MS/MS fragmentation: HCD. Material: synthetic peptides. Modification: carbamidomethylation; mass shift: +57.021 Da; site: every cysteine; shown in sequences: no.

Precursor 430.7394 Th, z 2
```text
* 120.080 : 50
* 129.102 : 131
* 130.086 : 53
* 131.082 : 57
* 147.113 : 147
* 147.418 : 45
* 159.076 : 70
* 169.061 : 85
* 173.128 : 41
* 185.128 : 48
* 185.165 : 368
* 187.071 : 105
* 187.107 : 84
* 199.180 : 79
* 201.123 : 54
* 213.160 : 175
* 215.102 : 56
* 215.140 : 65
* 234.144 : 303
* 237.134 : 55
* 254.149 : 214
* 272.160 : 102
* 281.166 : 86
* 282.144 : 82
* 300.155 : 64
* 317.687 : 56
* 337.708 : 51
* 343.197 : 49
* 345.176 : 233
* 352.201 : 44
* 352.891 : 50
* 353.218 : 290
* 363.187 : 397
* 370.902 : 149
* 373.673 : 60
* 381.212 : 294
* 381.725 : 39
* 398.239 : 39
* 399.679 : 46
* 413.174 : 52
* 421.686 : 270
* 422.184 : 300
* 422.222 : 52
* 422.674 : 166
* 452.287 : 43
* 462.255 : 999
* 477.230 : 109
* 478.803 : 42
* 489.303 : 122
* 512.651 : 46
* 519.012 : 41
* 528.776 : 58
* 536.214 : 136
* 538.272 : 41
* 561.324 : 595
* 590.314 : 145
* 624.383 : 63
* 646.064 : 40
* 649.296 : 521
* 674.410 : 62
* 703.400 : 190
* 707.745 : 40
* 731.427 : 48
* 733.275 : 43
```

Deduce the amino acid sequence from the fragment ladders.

Precursor m/z 430.7394, charge 2+, neutral mass 859.464 Da.

y ions: C-terminus first, starting mass water plus a proton (19.018):
y1 147.113: +128.095 = K
y2 234.144: +87.031 = S
y3 363.187: +129.043 = E
y4 462.255: +99.068 = V
y5 561.324: +99.069 = V
y6 674.410: +113.086 = L/I
y7 731.427: +57.017 = G
From the last y ion up to MH+: 129.04 = E

The b ions, taken from the N-terminus, build up from a proton (1.007):
b? 187.071: +186.064 = maybe W, or A + D, or E + G; order not shown
b? 300.155: +113.084 = L/I

We match the spectrum to EGIVVESK, calculated mass 859.465 Da. These steps cannot tell L from I.

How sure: almost certain, 99%
Fragment annotation: 462.255 [y4+] | 561.324 [y5+] | 363.187 [y3+] | 185.165 [int IV-CO] | 234.144 [y2+] | 381.212 [b4-H2O+] | 345.176 [y3-H2O+] | 213.160 [int IV] | 147.113 [y1+] | 129.102 [y1-H2O+] | 187.071 [b2+] | 272.160 [a3+] | 281.166 [y5++] | 169.061 [b2-H2O+] | 282.144 [b3-H2O+] | 159.076 [a2+] | 300.155 [b3+] | 674.410 [y6+] | 130.086 [y1-NH3+] | 422.222 [precursor-NH3++] | 337.708 [y6++] | 731.427 [y7+]